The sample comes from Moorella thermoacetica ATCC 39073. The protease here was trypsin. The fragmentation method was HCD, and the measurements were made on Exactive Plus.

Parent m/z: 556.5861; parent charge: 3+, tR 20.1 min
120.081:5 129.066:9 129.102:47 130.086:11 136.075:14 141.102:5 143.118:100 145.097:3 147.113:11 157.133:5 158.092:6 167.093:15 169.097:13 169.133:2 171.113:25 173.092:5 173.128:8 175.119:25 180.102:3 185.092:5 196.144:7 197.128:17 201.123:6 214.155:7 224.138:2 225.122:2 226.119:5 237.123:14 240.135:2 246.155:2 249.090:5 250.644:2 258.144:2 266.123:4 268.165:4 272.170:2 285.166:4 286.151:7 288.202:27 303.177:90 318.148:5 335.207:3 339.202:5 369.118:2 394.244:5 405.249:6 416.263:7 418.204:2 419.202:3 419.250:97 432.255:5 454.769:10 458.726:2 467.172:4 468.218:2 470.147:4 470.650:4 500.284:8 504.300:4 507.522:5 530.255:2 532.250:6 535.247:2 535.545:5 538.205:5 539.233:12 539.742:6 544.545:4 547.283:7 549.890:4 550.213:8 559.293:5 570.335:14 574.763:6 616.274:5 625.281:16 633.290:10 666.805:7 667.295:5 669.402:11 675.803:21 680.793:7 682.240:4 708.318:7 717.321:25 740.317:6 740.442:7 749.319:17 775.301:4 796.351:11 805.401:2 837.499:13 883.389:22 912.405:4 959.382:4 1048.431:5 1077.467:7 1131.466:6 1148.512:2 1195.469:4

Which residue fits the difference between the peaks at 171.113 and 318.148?
Gap 147.035: methionine (M) with oxidation, residue mass 147.035.

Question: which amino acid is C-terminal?
It is arginine (R).

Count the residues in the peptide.
14 residues in total.

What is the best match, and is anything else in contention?
GLM[Oxidation]TTAH[Carbamidomethyl]SYTNDQR
Reliability: fairly confident, 90%

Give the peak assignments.
136.08 = imm. Y, 143.12 = a2, 145.10 = internal-TA-CO, 158.09 = y1-NH3, 171.11 = b2, 173.09 = internal-TA, 175.12 = y1, 249.09 = internal-M[Oxidation]T, 266.12 = internal-AH[Carbamidomethyl], 285.17 = y2-H2O, 286.15 = y2-NH3, 303.18 = y2, 318.15 = b3, 418.20 = y3, 419.20 = b4, 468.22 = internal-TTAH[Carbamidomethyl], 532.25 = y4, 539.23 = y8^2, 574.76 = y9^2, 616.27 = y5-NH3, 625.28 = y10^2, 633.29 = y5, 666.81 = y11-H2O^2, 667.30 = y11-NH3^2, 675.80 = y11^2, 717.32 = y12-CH4SO^2, 740.32 = y12-H2O^2, 749.32 = y12^2, 796.35 = y6, 883.39 = y7, 1077.47 = y8, 1131.47 = y9-NH3, 1148.51 = y9

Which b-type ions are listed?
b2, b3 and b4.

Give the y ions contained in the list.
y1, y2, y3, y4, y5, y6, y7, y8, y9, y10, y11 and y12.

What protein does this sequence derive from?
Glyceraldehyde-3-phosphate dehydrogenase (Moth_0262, Q2RLU2), residues 173 to 186; it is shared, with other genes numbering 1.

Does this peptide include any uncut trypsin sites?
None present.